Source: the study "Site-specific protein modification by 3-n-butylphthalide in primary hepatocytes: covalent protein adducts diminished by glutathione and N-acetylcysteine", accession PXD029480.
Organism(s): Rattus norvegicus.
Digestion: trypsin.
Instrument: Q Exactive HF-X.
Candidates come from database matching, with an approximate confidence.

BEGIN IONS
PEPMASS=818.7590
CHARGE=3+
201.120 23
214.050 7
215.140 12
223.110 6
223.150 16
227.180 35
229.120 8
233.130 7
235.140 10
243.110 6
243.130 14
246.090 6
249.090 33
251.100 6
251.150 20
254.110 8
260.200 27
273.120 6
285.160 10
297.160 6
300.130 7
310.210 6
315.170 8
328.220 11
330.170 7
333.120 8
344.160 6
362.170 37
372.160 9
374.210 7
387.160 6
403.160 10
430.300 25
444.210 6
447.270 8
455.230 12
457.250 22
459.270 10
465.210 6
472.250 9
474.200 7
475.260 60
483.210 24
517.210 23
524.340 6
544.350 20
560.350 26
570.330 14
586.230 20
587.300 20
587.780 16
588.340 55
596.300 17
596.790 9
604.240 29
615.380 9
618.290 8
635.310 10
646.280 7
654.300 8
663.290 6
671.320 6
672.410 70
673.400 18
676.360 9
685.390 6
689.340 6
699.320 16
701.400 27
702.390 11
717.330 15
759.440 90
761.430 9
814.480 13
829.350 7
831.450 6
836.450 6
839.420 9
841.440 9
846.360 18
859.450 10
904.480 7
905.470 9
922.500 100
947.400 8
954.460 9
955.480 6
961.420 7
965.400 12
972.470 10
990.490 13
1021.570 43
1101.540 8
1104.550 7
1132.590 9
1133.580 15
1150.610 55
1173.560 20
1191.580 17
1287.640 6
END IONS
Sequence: IITM[+15.9949]LPSSMNSIEVYSGANGILK
Chance of being right: 99%
Runners-up: none in contention
Chemical formula: C107H180N26O35S2
Monoisotopic mass: 2453.2546 Da
Precursor mass error: +0.2 ppm
Matched intensity: 57%
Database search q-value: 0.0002
Precursor neutral mass: 2453.255 Da
Annotated peaks:
| m/z | ion |
|---|---|
| 260.200 | y2 |
| 430.300 | y4 |
| 544.350 | y5 |
| 615.380 | y6 |
| 672.410 | y7 |
| 759.440 | y8 |
| 922.500 | y9 |
| 1021.570 | y10 |
| 1150.610 | y11 |
| 328.220 | b3 |
| 475.260 | b4 |
| 588.340 | b5 |
| 685.390 | b6 |
| 859.450 | b8 |
| 990.490 | b9 |
| 1104.550 | b10 |
| 1191.580 | b11 |
| 904.480 | y9-H2O |
| 905.470 | y9-NH3 |
| 1132.590 | y11-H2O |
| 1133.580 | y11-NH3 |
| 310.210 | b3-H2O |
| 457.250 | b4-H2O |
| 570.330 | b5-H2O |
| 841.440 | b8-H2O |
| 972.470 | b9-H2O |
| 1173.560 | b11-H2O |
| 1287.640 | b12-NH3 |
| 560.350 | a5 |
| 215.140 | internal IT |
| 229.120 | internal EV |
| 243.110 | internal GAN |
| 246.090 | internal MN |
| 249.090 | internal TM[+15.9949] |
| 300.130 | internal GANG |
| 333.120 | internal SMN |
| 444.210 | internal NSIE |
| 517.210 | internal PSSMN |
| 604.240 | internal PSSMNS |